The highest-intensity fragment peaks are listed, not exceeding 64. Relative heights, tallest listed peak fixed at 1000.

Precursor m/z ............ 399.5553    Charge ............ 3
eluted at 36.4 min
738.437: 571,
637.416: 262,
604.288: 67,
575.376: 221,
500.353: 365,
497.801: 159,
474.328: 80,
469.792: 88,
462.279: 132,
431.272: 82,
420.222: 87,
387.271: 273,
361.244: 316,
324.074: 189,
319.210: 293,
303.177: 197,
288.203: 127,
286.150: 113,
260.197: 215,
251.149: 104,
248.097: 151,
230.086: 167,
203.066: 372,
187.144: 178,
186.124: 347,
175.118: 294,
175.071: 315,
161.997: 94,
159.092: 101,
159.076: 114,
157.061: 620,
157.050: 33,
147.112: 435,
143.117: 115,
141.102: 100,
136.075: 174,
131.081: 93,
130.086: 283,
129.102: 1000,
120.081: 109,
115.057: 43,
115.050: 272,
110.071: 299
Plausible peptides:
1. SDAGKYTITLK - very strong, 99%
Elemental formula: C53H89N13O18; Theoretical neutral mass: 1195.6449 Da; Mass error: -0.7 ppm; Explained intensity: 45%; From protein: Titin (Ttn, A2ASS6); Protein positions: 21837-21847; Organism: Mus musculus; Observed mass: 1195.644 Da; Order not shown by the fragments: S1-D2, G4-K5
Annotation:
y1-H2O	129.102
y6	738.437
y1	147.112
b2	203.066
y3	361.244
a2	175.071
y1-NH3	130.086
y5	575.376
y2	260.197
immonium Y	136.075
y9++	497.801
y8++	462.279
int. AGKY	420.222
y4	474.328

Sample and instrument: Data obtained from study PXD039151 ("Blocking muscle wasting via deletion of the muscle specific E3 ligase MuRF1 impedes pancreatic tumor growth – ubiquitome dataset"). Taxon: Mus musculus. Tibialis anterior muscles pooled per group (3-6 mice), proteins extracted and trypsin digested, diGly (K-ε-GG) peptides enriched with the PTMScan Ubiquitin Remnant Motif kit, LC-MS/MS on Orbitrap Fusion Lumos. The sample: material: tibialis anterior muscle (pooled); extract: diGly (K-ε-GG) ubiquitin remnant peptide enrichment. The peptides result from digestion with trypsin. MS2 spectra: HCD, acquired on Orbitrap Fusion Lumos.